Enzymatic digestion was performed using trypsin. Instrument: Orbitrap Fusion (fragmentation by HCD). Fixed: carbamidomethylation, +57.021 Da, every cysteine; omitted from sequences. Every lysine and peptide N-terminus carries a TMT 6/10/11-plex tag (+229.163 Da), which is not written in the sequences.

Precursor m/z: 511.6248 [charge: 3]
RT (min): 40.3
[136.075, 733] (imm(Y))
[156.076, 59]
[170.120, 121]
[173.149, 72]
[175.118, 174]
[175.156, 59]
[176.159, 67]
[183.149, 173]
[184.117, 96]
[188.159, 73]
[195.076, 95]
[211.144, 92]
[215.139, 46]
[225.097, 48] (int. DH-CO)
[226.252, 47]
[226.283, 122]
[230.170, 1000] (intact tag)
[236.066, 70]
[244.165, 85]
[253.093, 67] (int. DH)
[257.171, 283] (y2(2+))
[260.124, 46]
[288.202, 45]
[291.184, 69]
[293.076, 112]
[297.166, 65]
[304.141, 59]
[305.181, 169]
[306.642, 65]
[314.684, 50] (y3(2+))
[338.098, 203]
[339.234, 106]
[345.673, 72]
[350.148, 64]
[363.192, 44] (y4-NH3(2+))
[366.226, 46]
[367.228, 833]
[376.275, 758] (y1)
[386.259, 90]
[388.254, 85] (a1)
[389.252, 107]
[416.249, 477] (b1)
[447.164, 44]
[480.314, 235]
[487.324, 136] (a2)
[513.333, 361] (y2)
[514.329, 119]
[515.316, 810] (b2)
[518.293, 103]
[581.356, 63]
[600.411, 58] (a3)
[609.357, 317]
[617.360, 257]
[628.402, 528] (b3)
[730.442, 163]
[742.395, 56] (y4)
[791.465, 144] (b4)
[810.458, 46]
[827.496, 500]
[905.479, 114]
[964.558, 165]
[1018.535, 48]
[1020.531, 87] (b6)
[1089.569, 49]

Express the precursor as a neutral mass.
1531.853 Da, i.e. (m/z − 1.00728) × 3.

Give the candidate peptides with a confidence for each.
{"WVIYNDHK": "99%"}

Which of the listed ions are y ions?
y1, y2, y3 and y4.

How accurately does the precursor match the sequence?
Calculation gives m/z 511.6257, hence an error of -1.8 ppm.

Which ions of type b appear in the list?
b1, b2, b3, b4 and b6.